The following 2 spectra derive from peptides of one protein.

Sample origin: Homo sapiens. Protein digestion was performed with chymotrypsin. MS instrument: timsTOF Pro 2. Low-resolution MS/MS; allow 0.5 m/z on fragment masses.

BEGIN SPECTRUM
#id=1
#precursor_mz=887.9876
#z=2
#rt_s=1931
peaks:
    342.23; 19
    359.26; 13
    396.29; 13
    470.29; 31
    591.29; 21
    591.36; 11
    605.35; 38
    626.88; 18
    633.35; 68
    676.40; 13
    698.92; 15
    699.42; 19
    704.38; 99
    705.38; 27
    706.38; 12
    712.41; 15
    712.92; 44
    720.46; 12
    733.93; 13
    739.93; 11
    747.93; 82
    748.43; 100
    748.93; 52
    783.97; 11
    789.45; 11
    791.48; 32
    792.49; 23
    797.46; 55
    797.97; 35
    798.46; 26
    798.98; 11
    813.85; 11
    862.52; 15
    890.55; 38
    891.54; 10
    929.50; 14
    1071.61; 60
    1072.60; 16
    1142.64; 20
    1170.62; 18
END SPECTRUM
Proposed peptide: LEVQYAPKLQGPVAVY, 99%
Labelled peaks: b3 342.23; b4 470.29; y6 605.35; b5 633.35; a6 676.40; b6 704.38; b6 13C 705.38; b13^2+ 712.41; b14^2+ 747.93; b15^2+ 797.46; b8 929.50; y10 1071.61; y10 13C 1072.60; y11 1142.64; b10 1170.62

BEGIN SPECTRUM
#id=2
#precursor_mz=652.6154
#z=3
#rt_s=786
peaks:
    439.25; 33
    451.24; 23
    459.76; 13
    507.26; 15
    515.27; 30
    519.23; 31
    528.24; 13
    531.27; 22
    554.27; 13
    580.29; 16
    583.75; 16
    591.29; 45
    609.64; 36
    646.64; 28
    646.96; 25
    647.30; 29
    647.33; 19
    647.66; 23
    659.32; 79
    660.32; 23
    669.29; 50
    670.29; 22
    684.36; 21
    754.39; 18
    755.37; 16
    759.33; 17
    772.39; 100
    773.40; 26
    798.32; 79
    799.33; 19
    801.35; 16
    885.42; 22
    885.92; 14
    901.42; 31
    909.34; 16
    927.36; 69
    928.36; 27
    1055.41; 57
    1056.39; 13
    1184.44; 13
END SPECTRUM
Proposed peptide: TKDGEQIEQEEDDEKY, 99%
Labelled peaks: y3 439.25; b8^2+ 451.24; b9^2+ 515.27; y8^2+ 528.24; b5 531.27; y4 554.27; y9-H2O^2+ 583.75; p-H2O^3+ 646.64; b6 659.32; b6 13C 660.32; y5 669.29; y5 13C 670.29; b7-H2O 754.39; b13^2+ 759.33; b7 772.39; b7 13C 773.40; y6 798.32; y6 13C 799.33; b8 901.42; y7-H2O 909.34; y7 927.36; y7 13C 928.36; y8 1055.41; y8 13C 1056.39; y9 1184.44

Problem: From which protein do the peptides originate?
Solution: Neural cell adhesion molecule 1 (NCAM1, P13591).

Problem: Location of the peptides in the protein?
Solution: TKDGEQIEQEEDDEKY (248-263), LEVQYAPKLQGPVAVY (410-425).

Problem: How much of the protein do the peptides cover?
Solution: In residues: 32 of 858, or 4%.